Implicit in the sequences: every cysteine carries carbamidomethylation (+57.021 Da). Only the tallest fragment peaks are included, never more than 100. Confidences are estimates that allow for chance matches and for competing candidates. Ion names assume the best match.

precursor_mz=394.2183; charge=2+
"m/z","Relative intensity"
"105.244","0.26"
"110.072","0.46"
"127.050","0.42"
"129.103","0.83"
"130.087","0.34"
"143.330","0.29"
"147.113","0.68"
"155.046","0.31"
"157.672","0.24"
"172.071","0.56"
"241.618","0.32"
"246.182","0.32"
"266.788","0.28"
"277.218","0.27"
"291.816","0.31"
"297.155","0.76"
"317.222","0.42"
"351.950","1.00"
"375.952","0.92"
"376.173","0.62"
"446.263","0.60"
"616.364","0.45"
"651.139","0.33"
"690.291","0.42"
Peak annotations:
* 129.103 = y1-18
* 130.087 = y1-17
* 147.113 = y1
* 155.046 = b2-17
* 172.071 = b2
* 246.182 = y2
* 317.222 = y3
* 446.263 = y4
* 616.364 = y6
Best match: GNAVEAVK
Match confidence: very high
Also possible: n/a
Precursor mass error: -1.9 ppm | Matched intensity: 40% | Backbone bonds with an ion: 5 of 7 | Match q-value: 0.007

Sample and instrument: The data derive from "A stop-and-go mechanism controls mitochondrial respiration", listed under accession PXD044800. The sample derives from Saccharomyces cerevisiae. Conditions of this sample: material: mitochondria. Protease used: trypsin. Source instrument: Orbitrap Exploris 480.